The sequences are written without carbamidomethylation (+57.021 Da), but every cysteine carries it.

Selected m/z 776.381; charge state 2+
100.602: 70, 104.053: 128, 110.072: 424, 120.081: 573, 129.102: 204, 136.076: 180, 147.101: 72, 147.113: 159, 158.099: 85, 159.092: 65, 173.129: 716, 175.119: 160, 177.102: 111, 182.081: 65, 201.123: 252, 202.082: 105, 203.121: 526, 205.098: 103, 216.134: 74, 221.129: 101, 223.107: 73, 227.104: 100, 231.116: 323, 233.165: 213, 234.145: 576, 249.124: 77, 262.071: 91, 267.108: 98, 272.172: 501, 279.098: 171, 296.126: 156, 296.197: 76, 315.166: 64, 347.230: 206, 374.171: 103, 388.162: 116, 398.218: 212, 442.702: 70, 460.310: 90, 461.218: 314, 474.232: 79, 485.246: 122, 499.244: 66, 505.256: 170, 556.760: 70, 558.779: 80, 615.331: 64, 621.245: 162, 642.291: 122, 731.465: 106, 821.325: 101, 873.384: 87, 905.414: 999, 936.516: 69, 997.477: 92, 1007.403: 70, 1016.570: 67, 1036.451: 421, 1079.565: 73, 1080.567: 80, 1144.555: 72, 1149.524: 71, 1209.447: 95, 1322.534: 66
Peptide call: FLHEDKPEFINY
P(correct): 40%
Identified fragments: 182.081 (y1 +Y) | 296.126 (y2 +N) | 398.218 (b3 +FLH) | 642.291 (b5 +ED) | 279.098 (y2-NH3) | 233.165 (a2) | 110.072 (imm. H) | 120.081 (imm. F) | 136.076 (imm. Y)

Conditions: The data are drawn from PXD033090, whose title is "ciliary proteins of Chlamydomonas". Species: Chlamydomonas reinhardtii. Experimental condition: strain: 21gr (CC-1690, mt+); genotype: wild type; material: cilia. Cleaved with trypsin. Instrument and fragmentation method: Q Exactive HF, HCD.